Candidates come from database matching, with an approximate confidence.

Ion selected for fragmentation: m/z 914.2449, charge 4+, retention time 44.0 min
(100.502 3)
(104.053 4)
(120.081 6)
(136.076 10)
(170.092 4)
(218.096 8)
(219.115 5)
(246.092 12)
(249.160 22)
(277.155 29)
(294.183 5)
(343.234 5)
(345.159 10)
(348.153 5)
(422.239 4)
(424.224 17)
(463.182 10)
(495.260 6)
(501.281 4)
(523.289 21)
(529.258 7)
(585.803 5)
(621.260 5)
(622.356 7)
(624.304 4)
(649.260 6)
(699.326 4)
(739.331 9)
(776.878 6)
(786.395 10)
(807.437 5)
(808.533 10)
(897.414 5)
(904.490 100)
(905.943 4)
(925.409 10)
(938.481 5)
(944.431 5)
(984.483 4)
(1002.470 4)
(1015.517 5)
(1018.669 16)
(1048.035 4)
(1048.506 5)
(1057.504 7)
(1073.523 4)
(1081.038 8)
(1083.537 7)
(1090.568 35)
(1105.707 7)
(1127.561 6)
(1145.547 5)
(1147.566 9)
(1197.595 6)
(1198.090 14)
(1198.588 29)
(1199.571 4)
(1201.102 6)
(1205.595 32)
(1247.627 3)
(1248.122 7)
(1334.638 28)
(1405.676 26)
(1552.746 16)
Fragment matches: y3 343.234 | y8 808.533 | y10 1018.669 | y11 1105.707 | b9 944.431 | b10 1057.504 | b10 2+ 529.258 | b11 2+ 585.803 | b20 2+ 938.481 | b22 2+ 1015.517 | b23 2+ 1081.038 | b26-NH3 2+ 1201.102 | immonium M 104.053 | immonium Y 136.076
Match: NAHTNGYSVIIAGAGGAAHLPGMVASMSPLPVIGVPVK, strong
PTMs: none | Formula: C163H265N45O46S2 | Calculated mass: 3652.9222 Da | Intensity explained: 14% | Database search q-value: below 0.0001 | From protein: N5-carboxyaminoimidazole ribonucleotide mutase (purE, F0REF7) | Order taken from the database: N1-V9, A12-L20, P21-G22, V24-M27, P29-L30, P31-V35, P36-K38

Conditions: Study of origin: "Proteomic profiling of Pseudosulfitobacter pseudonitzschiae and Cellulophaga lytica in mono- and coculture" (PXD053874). The study's record names Cellulophaga lytica and Pseudosulfitobacter pseudonitzschiae. Sample conditions: material: cells from agar colonies; medium: RMAR agar (1.2% agar). Digestion: trypsin. Spectra from Orbitrap Exploris 480, fragmentation method HCD.